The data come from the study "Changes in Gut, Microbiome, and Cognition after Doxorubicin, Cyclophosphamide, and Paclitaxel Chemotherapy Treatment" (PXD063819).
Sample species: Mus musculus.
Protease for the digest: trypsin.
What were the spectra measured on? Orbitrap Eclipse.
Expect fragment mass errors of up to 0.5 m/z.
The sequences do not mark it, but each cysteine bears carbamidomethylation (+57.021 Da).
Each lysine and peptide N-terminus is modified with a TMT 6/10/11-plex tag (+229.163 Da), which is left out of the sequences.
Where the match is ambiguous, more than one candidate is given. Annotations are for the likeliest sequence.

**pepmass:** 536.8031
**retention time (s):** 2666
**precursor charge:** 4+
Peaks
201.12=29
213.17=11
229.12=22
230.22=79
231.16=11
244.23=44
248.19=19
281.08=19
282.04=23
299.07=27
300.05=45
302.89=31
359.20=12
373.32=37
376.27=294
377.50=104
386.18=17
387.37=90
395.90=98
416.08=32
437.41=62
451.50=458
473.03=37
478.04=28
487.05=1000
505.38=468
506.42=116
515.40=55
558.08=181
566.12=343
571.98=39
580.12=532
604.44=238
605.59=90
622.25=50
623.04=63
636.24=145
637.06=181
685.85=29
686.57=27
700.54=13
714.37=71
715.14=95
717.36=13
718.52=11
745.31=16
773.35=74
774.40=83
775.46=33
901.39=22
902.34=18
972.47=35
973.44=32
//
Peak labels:
376.27 → y1
505.38 → y2
604.44 → y3
302.89 → y3^2
774.40 → y5
437.41 → y6^2
686.57 → y10^2
566.12 → y13^3
773.35 → b5
387.37 → b5^2
901.39 → b6
451.50 → b6^2
972.47 → b7
487.05 → b7^2
580.12 → b8^2
685.85 → b10^2
714.37 → b11^2
636.24 → b4 or b9^2
506.42 → y2 M+1
605.59 → y3 M+1
775.46 → y5 M+1
Sequence: YGEGHQAWIVGIVEK (confidence 0.99)
Chemical formula: C94[13C]8H156N22[15N]2O26
Calculated monoisotopic mass: 2143.1832 Da
Precursor error: +0.1 ppm
Cleavages seen: 11 of 14
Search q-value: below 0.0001
Protein's organism: Mus musculus
Measured neutral mass: 2143.183 Da
Order not shown by the fragments: Y1-G2, E3-H5